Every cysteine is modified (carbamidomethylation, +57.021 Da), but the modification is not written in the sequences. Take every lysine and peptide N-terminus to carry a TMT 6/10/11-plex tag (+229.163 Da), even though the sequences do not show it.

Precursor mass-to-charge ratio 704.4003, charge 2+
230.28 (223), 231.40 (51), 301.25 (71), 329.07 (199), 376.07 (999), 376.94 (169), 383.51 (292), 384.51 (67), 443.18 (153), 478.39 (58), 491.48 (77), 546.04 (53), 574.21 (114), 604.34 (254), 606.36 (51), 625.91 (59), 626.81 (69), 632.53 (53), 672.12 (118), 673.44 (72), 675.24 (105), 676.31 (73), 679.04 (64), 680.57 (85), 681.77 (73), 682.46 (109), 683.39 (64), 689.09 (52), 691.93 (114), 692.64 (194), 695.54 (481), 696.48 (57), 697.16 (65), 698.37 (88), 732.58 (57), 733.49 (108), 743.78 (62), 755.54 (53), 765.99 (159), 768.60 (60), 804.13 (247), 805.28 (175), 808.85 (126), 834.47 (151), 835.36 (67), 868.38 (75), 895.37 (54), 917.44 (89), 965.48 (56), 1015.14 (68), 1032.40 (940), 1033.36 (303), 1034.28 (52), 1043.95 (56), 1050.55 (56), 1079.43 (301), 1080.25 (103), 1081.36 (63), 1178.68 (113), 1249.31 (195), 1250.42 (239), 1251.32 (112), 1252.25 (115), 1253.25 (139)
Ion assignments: 376.07 -> y1; 1032.40 -> b7; 695.54 -> parent-H2O^2; 1033.36 -> b7 isotope; 1079.43 -> y7; 604.34 -> y3; 804.13 -> b5; 329.07 -> b1; 376.94 -> y1 isotope; 443.18 -> b2; 834.47 -> y5; 574.21 -> b3; 733.49 -> y4; 675.24 -> b4; 1080.25 -> y7 isotope; 917.44 -> b6; 301.25 -> a1; 835.36 -> y5 isotope; 965.48 -> y6
Possible sequences: {"VNMTELDK": "confident"}
Mods: only the fixed ones | Elemental formula: C55[13C]8H108N12[15N]2O19S | Calculated mass: 1406.7845 Da | Share of listed intensity explained: 53% | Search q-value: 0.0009 | Residues whose order the peaks leave open: none

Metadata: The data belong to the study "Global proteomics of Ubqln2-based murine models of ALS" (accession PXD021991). The study covers Homo sapiens and Mus musculus. Recorded for this sample: material: hippocampus; tmt channels: Ubqln2 knockout and wild type littermates mixed; method: TMT10-plex SPS-MS3, Orbitrap Fusion; fraction: 6. The proteins underwent trypsin digestion. Peptides were fragmented with CID. Fragments were measured at unit resolution, so match them within 0.5 m/z.